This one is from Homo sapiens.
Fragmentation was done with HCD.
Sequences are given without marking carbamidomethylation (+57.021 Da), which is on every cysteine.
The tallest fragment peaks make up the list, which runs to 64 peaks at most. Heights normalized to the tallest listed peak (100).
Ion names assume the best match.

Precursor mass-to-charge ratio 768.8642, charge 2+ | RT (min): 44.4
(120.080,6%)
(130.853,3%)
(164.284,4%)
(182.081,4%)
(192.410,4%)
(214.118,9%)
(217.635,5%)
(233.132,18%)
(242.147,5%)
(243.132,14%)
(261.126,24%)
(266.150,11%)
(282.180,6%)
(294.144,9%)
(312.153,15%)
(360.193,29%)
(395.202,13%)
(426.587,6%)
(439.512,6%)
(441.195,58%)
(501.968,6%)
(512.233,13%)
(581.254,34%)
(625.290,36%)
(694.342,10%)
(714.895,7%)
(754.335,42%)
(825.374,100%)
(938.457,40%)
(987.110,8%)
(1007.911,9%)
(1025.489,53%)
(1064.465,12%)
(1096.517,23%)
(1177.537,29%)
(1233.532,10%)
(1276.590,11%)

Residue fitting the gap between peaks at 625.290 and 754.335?
With a residue mass of 129.043, glutamate (E) matches the gap of 129.045.

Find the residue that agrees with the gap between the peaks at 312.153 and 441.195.
gap=129.042; residue=glutamate (E); residue mass=129.043

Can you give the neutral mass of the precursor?
Computed: 1535.714 Da. Method: (m/z − 1.00728) × 2.

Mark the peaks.
182.081 is y(1)+; 395.202 is y(3)+; 625.290 is y(5)+; 754.335 is y(6)+; 825.374 is y(7)+; 938.457 is y(8)+; 1025.489 is y(9)+; 1096.517 is y(10)+; 312.153 is b(3)+; 441.195 is b(4)+; 512.233 is b(5)+; 294.144 is b(3)-H2O+; 581.254 is b(6)-H2O+; 694.342 is b(7)-H2O+; 243.132 is LE internal

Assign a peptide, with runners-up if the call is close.
(pyro)-QSLEASLAETEGRY
Chance of being right: 99%